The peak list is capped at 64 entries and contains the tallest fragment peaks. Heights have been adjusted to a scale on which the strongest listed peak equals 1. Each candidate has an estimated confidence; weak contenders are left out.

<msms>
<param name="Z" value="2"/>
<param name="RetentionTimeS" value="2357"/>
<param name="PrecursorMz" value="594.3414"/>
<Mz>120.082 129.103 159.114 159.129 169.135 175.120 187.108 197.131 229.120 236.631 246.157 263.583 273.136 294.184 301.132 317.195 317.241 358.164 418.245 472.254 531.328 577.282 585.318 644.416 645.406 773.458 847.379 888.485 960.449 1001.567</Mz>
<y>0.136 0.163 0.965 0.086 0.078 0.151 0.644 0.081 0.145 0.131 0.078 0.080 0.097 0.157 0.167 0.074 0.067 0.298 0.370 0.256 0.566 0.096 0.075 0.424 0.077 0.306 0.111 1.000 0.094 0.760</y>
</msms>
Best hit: SVIDELLTAAR
Estimated probability: 99%
Monoisotopic mass: 1186.6558 Da | Explained intensity: 75% | Backbone bonds with an ion: 9 of 10 | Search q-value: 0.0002 | Order not fixed by the main ion series: S1-V2
Labelled peaks:
159.114 a2
175.120 y1
187.108 b2
229.120 internal ID
246.157 y2
317.195 y3
358.164 internal IDE
418.245 y4
531.328 y5
644.416 y6
773.458 y7
888.485 y8
1001.567 y9

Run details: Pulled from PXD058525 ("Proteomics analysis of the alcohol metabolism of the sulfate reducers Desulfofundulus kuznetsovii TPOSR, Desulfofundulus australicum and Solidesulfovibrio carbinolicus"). The sample: material: cells; genotype: wild type; treatment: electron donor: ethanol; dose: 20 mM; medium: sulfate basal medium with cobalt and vitamin B12; time: mid-exponential phase. Enzymatic digestion was performed using trypsin. Spectra were acquired by HCD fragmentation; the instrument was Orbitrap Exploris 480.